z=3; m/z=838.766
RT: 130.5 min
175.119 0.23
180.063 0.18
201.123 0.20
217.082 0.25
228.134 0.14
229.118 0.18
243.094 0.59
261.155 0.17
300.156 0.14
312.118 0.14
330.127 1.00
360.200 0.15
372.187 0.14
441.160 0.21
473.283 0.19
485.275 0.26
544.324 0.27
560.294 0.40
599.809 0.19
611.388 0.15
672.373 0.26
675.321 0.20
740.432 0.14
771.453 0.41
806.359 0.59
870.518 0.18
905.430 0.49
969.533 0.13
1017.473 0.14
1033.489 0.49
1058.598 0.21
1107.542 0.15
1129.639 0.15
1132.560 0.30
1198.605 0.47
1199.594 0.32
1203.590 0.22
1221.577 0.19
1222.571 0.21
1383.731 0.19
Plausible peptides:
#1 LREVLEGTANDLAVQVMDAWQR, probability 99%
Modifications: none
Matched intensity: 46%
Bond coverage: 12 of 21
Taxon: Bdellovibrio bacteriovorus
Labelled peaks:
* 806.359 = y6
* 1033.489 = y8
* 905.430 = y7
* 1198.605 = b11
* 560.294 = y4
* 1132.560 = y9
* 485.275 = b9++
* 175.119 = y1
* 1203.590 = y10
* 201.123 = internal EV-CO
* 675.321 = y5
* 599.809 = b11++
* 229.118 = internal EV
* 611.388 = b5
* 300.156 = internal LEG
* 228.134 = internal VQ
* 740.432 = b6
* 969.533 = b9

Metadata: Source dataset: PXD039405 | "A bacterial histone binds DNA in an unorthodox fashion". Sample conditions: organism: Bdellovibrio bacteriovorus; material: cells; extract: whole cell extract; method: Q Exactive, HCD, 120 min gradient. The peptides result from digestion with trypsin. Fragmented by HCD.